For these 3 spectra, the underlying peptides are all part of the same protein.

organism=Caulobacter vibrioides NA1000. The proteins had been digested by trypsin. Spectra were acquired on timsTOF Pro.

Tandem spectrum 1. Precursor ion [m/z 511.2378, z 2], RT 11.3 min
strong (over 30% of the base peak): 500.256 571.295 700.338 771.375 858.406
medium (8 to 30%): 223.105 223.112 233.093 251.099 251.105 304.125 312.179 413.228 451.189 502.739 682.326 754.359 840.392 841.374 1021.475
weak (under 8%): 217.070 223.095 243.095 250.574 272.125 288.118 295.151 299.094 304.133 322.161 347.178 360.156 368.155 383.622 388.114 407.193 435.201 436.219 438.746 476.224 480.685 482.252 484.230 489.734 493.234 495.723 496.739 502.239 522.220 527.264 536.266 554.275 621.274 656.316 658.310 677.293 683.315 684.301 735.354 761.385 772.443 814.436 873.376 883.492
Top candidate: YSAEASTHR 99%
Assigned peaks: [(312.18, "y2"), (413.23, "y3"), (500.26, "y4"), (571.30, "y5"), (700.34, "y6"), (771.38, "y7"), (858.41, "y8"), (251.11, "b2"), (451.19, "b4"), (522.22, "b5"), (295.15, "y2-NH3"), (482.25, "y4-H2O"), (554.28, "y5-NH3"), (682.33, "y6-H2O"), (683.32, "y6-NH3"), (754.36, "y7-NH3"), (840.39, "y8-H2O"), (841.37, "y8-NH3"), (233.09, "b2-H2O"), (304.13, "b3-H2O"), (223.11, "a2"), (502.24, "parent-H2O++"), (1021.48, "parent"), (272.13, "internal-AEA"), (288.12, "internal-SAE")]

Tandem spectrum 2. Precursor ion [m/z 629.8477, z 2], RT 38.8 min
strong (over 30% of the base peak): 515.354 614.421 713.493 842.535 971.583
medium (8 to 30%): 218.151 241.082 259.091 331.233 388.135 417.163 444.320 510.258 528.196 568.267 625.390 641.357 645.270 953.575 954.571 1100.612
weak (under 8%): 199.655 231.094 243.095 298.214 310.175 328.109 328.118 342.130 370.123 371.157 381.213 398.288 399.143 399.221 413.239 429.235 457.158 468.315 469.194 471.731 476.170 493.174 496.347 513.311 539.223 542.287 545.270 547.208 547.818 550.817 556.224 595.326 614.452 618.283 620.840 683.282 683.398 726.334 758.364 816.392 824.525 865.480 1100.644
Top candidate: ASEEEVVALLAK 99%
Assigned peaks: [(218.15, "y2"), (331.23, "y3"), (444.32, "y4"), (515.35, "y5"), (614.42, "y6"), (713.49, "y7"), (842.54, "y8"), (971.58, "y9"), (1100.61, "y10"), (550.82, "y10++"), (417.16, "b4"), (645.27, "b6"), (824.53, "y8-H2O"), (953.58, "y9-H2O"), (528.20, "b5-H2O"), (726.33, "b7-H2O"), (620.84, "parent-H2O++"), (241.08, "internal-EE-H2O"), (259.09, "internal-EE"), (298.21, "internal-ALL"), (370.12, "internal-EEE-H2O"), (388.14, "internal-EEE"), (399.22, "internal-EVVA"), (954.57, "y9-H2O iso1")]

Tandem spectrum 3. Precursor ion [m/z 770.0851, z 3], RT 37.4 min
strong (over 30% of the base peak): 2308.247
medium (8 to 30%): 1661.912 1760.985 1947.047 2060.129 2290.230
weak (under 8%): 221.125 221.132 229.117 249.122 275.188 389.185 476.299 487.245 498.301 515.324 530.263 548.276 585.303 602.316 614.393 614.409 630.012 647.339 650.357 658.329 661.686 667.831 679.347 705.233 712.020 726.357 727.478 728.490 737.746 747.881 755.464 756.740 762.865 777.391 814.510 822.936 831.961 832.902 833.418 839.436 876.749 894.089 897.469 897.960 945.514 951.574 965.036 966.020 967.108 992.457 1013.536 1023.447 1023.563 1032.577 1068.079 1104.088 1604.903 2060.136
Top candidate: TFLGEVGPRPSTDHSLVLLNR 99%
Assigned peaks: [(515.32, "y4"), (614.39, "y5"), (727.48, "y6"), (814.51, "y7"), (951.57, "y8"), (476.30, "y8++"), (1604.90, "y14"), (1661.91, "y15"), (1760.99, "y16"), (945.51, "y17++"), (1947.05, "y18"), (2060.13, "y19"), (1104.09, "y20++"), (249.12, "b2"), (548.28, "b5"), (647.34, "b6"), (679.35, "b13++"), (747.88, "b14++"), (897.47, "b17++"), (498.30, "y4-NH3"), (822.94, "y15-NH3++"), (965.04, "y18-H2O++"), (530.26, "b5-H2O"), (221.13, "a2"), (2308.25, "parent"), (229.12, "internal-EV")]

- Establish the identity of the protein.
  Uncharacterized protein (CCNA_00318, A0A0H3C499).

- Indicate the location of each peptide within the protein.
  ASEEEVVALLAK (2-13), YSAEASTHR (27-35), TFLGEVGPRPSTDHSLVLLNR (54-74).

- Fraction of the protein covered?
  Coverage by residue: 42 of 319 (13%).